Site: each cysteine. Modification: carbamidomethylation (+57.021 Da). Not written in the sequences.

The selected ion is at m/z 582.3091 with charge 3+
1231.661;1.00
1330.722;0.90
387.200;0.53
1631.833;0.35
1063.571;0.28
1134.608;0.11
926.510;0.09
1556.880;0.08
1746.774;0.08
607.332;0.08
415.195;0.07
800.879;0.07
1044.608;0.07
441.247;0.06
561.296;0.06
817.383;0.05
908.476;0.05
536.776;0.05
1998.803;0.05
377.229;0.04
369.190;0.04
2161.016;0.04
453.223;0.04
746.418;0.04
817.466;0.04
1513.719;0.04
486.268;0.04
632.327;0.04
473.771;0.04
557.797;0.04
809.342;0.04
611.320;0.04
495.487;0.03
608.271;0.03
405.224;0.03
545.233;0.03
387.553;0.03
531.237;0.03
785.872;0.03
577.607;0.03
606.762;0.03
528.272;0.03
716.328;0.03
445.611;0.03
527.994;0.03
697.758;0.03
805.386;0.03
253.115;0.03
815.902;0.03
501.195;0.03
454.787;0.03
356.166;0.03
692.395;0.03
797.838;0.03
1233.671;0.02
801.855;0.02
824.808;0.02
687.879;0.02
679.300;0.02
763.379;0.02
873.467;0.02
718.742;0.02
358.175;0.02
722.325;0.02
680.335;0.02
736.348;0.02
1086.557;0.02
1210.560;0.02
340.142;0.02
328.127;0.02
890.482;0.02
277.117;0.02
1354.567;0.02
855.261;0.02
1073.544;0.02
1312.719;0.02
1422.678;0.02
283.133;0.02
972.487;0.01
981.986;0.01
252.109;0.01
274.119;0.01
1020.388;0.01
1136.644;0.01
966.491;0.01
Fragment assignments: 387.200 (a_4+), 405.224 (int. VPAH), 415.195 (b_4+), 453.223 (int. PAHF), 611.320 (b_6+), 926.510 (y_7+), 966.491 (b_9+), 1063.571 (y_8+), 1134.608 (y_9+), 1231.661 (y_10+), 1330.722 (y_11+), 1631.833 (y_14+)
Candidate: LD[Dehydrated]GFVPAHFIGWYLK, probability 85%
Modifications: dehydration on D2; Mass error: -4.7 ppm; Bonds covered: 7 of 14; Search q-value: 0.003; Source protein: Phosphatidylserine synthase 2 (Ptdss2, Q9Z1X2); Taxon: Mus musculus; Precursor neutral mass: 1743.905 Da

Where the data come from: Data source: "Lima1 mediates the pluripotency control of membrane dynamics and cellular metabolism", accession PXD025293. The sample is from Mus musculus. Conditions of this sample: treatment: proximity-dependent biotinylation of Lima1 interactors; extract: anti-biotin antibody enrichment of biotinylated peptides. Proteolytic enzyme: trypsin. Acquisition instrument: timsTOF Pro. Processing: isotope clusters collapsed and converted to charge 1; other peaks left as measured.